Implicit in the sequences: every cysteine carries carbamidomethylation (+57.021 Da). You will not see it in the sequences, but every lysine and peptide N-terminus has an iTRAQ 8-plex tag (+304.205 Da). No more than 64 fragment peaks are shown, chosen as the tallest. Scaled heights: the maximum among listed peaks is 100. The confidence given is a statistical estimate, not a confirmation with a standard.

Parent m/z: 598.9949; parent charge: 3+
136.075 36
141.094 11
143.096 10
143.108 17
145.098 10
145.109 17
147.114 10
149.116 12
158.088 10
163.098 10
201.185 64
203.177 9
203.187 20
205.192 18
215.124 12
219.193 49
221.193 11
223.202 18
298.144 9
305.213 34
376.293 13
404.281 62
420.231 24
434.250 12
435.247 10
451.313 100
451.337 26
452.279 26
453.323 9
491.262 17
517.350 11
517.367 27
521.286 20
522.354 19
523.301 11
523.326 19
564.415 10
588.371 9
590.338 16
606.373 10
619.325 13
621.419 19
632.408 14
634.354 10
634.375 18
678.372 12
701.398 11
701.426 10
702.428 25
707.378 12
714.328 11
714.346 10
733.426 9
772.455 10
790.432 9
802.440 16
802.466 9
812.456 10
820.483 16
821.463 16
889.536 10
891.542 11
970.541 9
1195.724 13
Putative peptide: DTLVSYMETK (almost certain, 98%)
Calculated monoisotopic mass: 1793.9695 Da
Protein's organism: Felis catus
Residues the ladder does not order: D1-T2, M7-T9
Marked peaks: 451.313 y1+, 136.075 imm Y, 305.213 cleaved tag, 521.286 b2+, 634.375 b3+, 820.483 b5+, 812.456 y4+, 606.373 a3+, 802.466 b5-H2O+, 733.426 b4+

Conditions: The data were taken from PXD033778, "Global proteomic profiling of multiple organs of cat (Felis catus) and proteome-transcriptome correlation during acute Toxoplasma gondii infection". Sample from Felis catus. Conditions of this sample: time: 7 days post-infection. The digestion used trypsin. Analysis was carried out on TripleTOF 5600.